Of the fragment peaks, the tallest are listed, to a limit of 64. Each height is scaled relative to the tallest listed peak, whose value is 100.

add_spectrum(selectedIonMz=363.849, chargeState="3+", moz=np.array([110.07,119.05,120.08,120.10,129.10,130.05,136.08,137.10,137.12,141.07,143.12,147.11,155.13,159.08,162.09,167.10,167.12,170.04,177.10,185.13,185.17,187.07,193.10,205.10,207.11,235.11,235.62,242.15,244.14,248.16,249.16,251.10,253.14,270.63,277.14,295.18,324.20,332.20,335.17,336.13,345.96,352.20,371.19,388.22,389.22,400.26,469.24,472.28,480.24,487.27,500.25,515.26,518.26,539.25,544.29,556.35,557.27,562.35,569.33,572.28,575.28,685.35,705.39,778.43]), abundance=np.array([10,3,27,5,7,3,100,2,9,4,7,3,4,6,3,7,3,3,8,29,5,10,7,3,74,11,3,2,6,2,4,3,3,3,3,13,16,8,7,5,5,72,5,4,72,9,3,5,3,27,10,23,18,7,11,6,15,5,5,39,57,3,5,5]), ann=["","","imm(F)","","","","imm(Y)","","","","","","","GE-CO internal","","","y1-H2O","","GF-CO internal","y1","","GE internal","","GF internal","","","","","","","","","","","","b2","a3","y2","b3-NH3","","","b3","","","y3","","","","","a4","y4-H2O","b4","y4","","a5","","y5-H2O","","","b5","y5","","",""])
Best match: R[Label:13C(6)15N(4)]QGYGEGFR[Label:13C(6)15N(4)]
Conf.: almost certain
Not ruled out: none found
Chemical formula: C34[13C]12H68N8[15N]8O14
Intensity explained: 68%
Cleavages seen: 7 of 8

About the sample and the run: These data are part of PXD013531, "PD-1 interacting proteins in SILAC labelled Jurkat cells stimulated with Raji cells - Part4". Sample species: Homo sapiens. Cleavage enzyme: trypsin. Spectrometer: Orbitrap Fusion Lumos. Fragments with a clear isotope pattern were recalculated as singly charged ions.